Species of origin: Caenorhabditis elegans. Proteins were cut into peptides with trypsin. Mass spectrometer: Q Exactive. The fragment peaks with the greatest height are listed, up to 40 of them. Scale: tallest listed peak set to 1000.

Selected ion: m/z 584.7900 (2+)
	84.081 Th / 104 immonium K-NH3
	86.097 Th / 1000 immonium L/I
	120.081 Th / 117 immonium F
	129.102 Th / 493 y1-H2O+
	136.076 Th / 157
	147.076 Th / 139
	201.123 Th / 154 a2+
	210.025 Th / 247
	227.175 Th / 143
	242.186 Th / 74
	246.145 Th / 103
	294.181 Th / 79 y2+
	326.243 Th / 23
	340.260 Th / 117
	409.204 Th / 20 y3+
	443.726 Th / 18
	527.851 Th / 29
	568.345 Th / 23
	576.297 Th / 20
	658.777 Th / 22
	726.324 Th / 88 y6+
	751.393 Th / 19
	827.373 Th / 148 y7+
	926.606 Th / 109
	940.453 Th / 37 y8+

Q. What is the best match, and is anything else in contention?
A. LDITSTEDFK
ID confidence: 0.99

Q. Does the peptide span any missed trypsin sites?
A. None.

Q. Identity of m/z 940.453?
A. m/z 940.453 represents y8+, namely the last 8 residues (ITSTEDFK), charge 1+.

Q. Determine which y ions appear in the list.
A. y2, y3, y6, y7 and y8.

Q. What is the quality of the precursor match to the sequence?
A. Calculated m/z 584.7902 implies an error of -0.4 ppm.